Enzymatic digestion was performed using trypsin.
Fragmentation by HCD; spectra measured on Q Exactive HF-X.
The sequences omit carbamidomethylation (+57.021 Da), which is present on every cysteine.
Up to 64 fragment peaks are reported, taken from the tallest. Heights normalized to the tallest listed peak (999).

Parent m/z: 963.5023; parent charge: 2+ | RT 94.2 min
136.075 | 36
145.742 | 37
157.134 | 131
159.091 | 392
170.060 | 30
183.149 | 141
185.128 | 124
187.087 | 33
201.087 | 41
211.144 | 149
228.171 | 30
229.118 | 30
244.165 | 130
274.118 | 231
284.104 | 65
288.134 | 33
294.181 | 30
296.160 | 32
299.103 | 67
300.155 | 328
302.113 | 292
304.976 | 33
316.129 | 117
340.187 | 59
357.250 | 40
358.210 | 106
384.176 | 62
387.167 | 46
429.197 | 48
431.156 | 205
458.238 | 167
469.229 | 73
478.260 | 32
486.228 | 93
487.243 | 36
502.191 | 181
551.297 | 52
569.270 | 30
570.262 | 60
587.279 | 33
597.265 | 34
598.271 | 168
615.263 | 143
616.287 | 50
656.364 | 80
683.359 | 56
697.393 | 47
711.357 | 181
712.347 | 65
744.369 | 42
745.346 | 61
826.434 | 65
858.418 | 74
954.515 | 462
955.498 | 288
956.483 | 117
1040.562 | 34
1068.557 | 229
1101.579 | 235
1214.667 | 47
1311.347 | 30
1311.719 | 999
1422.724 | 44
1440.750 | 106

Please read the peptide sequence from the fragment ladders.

Precursor m/z = 963.5023, charge = 2+, neutral mass = 1924.990 Da.

y series (read from the C-terminus; start 19.018, water plus a proton):
y2 244.165: +225.147 = a gap, perhaps K + P
y3 357.250: +113.085 = L/I
y? 744.369: +387.119 = a gap (residues unknown)
y? 954.515: +210.146 = a gap, perhaps L/I + P
y? 1101.579: +147.064 = F
y? 1214.667: +113.088 = L/I
y? 1311.719: +97.052 = P
y? 1440.750: +129.031 = E
Last y ion to whole peptide (MH+): 485.25 = a gap (residues unknown)

b ladder as read from the N-terminus, with a proton (1.007) as the base:
b2 185.128: +184.121 = a gap, perhaps A + L/I
b3 300.155: +115.027 = D
b4 486.228: +186.073 = W

From these steps alone: [184.121]DWEPLF[210.146][387.119]L[225.147]. L is written for L/I.

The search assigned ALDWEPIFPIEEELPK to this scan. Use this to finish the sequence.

184.121 Da is AL, whose residues add up to 184.121.
210.146 Da is PI, whose residues add up to 210.137.
387.119 Da is EEE, whose residues add up to 387.128.
225.147 Da is PK, whose residues add up to 225.148.
The peptide's calculated mass is 1924.982 Da.

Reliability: 99%
Peak identities:
157.134,a2
159.091,imm(W)
183.149,internal PI-CO
185.128,b2
211.144,internal PI
229.118,internal LD
244.165,y2
274.118,internal DW-CO
288.134,internal WE-CO
300.155,b3
302.113,internal DW
316.129,internal WE
340.187,internal EPI
357.250,y3
358.210,internal PIF
431.156,internal DWE
458.238,a4
469.229,internal PIEE
486.228,b4
551.297,y9 2+
597.265,b5-H2O
598.271,internal PIEEE
656.364,y11 2+
697.393,internal PIFPIE
711.357,internal PIEEEL
744.369,y6
954.515,y8
1101.579,y9
1214.667,y10
1311.719,y11
1440.750,y12